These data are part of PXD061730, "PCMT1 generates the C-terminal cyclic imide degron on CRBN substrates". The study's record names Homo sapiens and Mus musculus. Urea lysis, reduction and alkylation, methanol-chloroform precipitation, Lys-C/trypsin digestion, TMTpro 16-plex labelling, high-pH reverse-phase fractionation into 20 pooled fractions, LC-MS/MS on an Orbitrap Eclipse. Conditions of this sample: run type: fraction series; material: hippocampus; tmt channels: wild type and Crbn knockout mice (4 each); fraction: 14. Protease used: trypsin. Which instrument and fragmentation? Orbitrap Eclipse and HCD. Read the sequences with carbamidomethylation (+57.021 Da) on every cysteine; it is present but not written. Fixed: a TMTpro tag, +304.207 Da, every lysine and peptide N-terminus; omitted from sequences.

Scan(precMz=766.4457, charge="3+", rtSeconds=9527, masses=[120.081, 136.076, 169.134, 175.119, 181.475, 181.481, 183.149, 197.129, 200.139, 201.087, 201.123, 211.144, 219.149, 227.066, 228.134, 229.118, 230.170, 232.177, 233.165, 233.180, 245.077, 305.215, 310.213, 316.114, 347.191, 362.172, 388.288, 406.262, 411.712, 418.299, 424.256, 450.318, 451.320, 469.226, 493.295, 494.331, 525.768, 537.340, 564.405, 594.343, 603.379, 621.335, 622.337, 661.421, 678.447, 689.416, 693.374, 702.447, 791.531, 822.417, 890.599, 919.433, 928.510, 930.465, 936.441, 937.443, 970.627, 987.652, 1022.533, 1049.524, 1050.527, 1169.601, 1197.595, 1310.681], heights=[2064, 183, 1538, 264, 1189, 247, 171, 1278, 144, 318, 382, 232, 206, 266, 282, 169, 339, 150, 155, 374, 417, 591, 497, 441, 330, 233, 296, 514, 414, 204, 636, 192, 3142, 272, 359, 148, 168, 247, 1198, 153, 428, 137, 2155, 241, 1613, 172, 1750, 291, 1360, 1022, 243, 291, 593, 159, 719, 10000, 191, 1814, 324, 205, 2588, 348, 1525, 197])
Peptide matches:
- TSEAEDIFIPVLNIK (prob. 99%)
Calculated monoisotopic mass: 2296.3175 Da | Error: -1.0 ppm | Explained intensity: 84% | Backbone bonds with an ion: 14 of 14 | Source protein: Exopolyphosphatase PRUNE1 (Prune1, Q8BIW1) | Location: 45-59
Peak labels:
451.320	y1+ +K
564.405	y2+ +I
678.447	y3+ +N
791.531	y4+ +L
890.599	y5+ +V
987.652	y6+ +P
494.331	y6++
406.262	b1+ +T
493.295	b2+ +S
622.337	b3+ +E
693.374	b4+ +A
822.417	b5+ +E
937.443	b6+ +D
1050.527	b7+ +I
1197.595	b8+ +F
1310.681	b9+ +I
661.421	y3-NH3+
970.627	y6-NH3+
919.433	b6-H2O+
594.343	a3+
1022.533	a7+
1169.601	a8+
169.134	int(PV-CO)
183.149	int(IP-CO)
197.129	int(PV)
200.139	int(LN-CO)
201.087	int(EA)
201.123	int(DI-CO)
211.144	int(IP)
227.066	int(ED-H2O)
228.134	int(LN)
229.118	int(DI)
245.077	int(ED)
310.213	int(IPV)
316.114	int(AED)
424.256	int(PVLN)
537.340	int(PVLNI)
120.081	imm F
305.215	intact tag